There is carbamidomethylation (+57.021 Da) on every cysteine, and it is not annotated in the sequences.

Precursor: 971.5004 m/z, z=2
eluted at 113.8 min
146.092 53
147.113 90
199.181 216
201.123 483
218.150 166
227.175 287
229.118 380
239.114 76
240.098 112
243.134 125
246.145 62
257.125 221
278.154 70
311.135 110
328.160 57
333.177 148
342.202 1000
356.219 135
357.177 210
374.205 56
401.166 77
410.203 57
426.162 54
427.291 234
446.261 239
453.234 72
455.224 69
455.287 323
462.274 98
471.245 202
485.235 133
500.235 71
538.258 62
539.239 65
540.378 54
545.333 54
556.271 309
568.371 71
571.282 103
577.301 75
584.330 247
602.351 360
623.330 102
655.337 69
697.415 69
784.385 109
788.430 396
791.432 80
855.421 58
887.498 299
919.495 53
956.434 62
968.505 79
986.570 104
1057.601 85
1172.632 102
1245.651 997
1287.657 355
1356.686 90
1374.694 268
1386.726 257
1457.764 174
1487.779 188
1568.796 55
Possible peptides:
1. DLQQAVDDAVVWGVLDAK (99%)
Elemental formula: C86H136N22O29
Calculated mass: 1940.9844 Da
Mass error: +1.0 ppm
Bonds covered: 16 of 17
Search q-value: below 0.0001
Precursor neutral mass: 1940.986 Da
Order not fixed by the main ion series: D1-L2
Peak assignments:
146.092 53 ?
147.113 90 y1
199.181 216 ?
201.123 483 a2
218.150 166 y2
227.175 287 ?
229.118 380 b2
239.114 76 ?
240.098 112 ?
243.134 125 ?
246.145 62 ?
257.125 221 QQ internal
278.154 70 ?
311.135 110 ?
328.160 57 QQA internal
333.177 148 y3
342.202 1000 ?
356.219 135 ?
357.177 210 b3
374.205 56 ?
401.166 77 AVDD internal
410.203 57 ?
426.162 54 ?
427.291 234 ?
446.261 239 y4
453.234 72 ?
455.224 69 ?
455.287 323 ?
462.274 98 ?
471.245 202 ?
485.235 133 b4
500.235 71 ?
538.258 62 b5-H2O
539.239 65 ?
540.378 54 ?
545.333 54 y5
556.271 309 b5
568.371 71 ?
571.282 103 ?
577.301 75 ?
584.330 247 ?
602.351 360 y6
623.330 102 ?
655.337 69 b6
697.415 69 ?
784.385 109 ?
788.430 396 y7
791.432 80 ?
855.421 58 ?
887.498 299 y8
919.495 53 ?
956.434 62 b9
968.505 79 ?
986.570 104 y9
1057.601 85 y10
1172.632 102 y11
1245.651 997 ?
1287.657 355 y12
1356.686 90 ?
1374.694 268 ?
1386.726 257 y13
1457.764 174 y14
1487.779 188 ?
1568.796 55 y15-NH3
Probably co-isolated: LLDILEPTQQTLDALMK, 2+, precursor 971.54. Ions: 227.175 = b2, 278.154 = y2, 342.202 = b3, 455.287 = b4, 462.274 = y4, 568.371 = b5, 577.301 = y5, 697.415 = b6, 791.432 = y7, 919.495 = y8, 1245.651 = y11, 1374.694 = y12, 1487.779 = y13

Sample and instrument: Biological source: Myxococcus xanthus DK 1622. Experimental condition: strain: DK1622 derivative. Proteolytic enzyme: trypsin. Spectra from Q Exactive.